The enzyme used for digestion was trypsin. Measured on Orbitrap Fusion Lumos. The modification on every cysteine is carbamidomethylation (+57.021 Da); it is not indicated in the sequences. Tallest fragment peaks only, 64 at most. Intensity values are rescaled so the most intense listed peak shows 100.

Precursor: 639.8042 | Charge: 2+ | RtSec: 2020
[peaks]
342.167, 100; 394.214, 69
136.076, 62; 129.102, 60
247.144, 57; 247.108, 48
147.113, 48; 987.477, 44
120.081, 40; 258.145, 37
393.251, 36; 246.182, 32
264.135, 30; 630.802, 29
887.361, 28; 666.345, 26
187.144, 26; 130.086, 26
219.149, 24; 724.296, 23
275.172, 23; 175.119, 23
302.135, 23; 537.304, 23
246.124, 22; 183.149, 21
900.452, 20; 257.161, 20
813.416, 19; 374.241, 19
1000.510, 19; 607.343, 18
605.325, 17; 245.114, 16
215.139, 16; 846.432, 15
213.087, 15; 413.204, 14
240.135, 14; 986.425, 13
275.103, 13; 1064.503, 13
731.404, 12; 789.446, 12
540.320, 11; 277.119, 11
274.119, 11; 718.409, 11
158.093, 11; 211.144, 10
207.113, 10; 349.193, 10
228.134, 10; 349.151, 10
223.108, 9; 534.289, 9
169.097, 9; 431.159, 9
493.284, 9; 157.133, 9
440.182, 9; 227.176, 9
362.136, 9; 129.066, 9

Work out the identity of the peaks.
- imm. Y, 136.08
- y1-H2O, 129.10
- y1, 147.11
- y8, 987.48
- imm. F, 120.08
- y2-NH3, 258.15
- a2, 264.14
- p-H2O²⁺, 630.80
- b7-H2O, 887.36
- y5, 666.35
- y1-NH3, 130.09
- b6-H2O, 724.30
- y2, 275.17
- y4, 537.30
- y7, 900.45
- y2-H2O, 257.16
- y6, 813.42
- y3, 374.24
- b8-H2O, 986.43
- b2-NH3, 275.10
- b2-H2O, 274.12
- FEY internal, 440.18
- b3-NH3, 362.14

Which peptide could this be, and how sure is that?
{"QYSSFEYVQK": "99%"}

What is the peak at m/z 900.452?
That's y7 at m/z 900.452, in other words the last 7 residues (SFEYVQK), charge 1+.

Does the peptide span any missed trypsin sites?
None were missed.

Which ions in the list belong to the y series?
y1, y2, y3, y4, y5, y6, y7 and y8.

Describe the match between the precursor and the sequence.
By calculation the m/z is 639.8037, which means an error of +0.8 ppm.